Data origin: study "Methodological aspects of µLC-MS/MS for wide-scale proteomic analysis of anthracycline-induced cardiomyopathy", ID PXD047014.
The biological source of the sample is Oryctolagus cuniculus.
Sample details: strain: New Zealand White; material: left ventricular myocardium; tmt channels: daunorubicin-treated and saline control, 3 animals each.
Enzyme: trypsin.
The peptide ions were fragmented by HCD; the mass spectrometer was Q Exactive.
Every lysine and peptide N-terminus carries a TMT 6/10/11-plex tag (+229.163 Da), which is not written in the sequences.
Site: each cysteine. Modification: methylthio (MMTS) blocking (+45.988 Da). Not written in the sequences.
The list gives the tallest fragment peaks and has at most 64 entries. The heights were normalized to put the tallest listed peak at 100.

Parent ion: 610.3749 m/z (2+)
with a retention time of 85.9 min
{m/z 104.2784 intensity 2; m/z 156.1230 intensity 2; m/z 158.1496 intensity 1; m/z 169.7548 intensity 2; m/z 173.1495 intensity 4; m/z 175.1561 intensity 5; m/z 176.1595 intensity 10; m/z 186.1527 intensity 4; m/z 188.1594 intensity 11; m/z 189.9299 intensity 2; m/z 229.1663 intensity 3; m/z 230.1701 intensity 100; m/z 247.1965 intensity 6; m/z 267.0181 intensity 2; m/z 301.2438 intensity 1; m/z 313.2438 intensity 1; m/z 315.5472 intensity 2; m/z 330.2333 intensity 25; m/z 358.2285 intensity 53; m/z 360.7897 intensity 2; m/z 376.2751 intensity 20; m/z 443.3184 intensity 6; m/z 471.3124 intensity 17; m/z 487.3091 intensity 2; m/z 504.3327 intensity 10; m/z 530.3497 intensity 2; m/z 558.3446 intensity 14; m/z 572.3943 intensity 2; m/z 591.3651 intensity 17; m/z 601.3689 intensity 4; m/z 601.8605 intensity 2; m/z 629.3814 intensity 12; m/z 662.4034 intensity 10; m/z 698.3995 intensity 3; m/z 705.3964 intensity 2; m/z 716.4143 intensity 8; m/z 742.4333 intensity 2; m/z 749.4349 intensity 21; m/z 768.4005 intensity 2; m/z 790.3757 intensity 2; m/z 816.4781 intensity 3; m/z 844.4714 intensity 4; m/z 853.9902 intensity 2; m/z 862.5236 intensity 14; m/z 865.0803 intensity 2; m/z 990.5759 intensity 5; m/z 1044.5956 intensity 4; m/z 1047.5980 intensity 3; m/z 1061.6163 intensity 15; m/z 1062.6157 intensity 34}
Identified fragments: {"230.1701": "intact tag", "358.2285": "b1", "330.2333": "a1", "749.4349": "y5", "376.2751": "y1", "471.3124": "b2", "591.3651": "y3", "558.3446": "b3", "862.5236": "y6", "629.3814": "b4", "662.4034": "y4", "504.3327": "y2", "716.4143": "b5", "443.3184": "a2", "844.4714": "b6", "601.3689": "parent-H2O²⁺", "698.3995": "b5-H2O", "816.4781": "a6", "601.8605": "parent-NH3²⁺", "487.3091": "y2-NH3", "530.3497": "a3"}
Best match: QLSASQK (prob. 0.99)
PTMs: only the fixed ones | Chemical formula: C47[13C]8H96N12[15N]2O16 | Precursor mass error: +1.2 ppm | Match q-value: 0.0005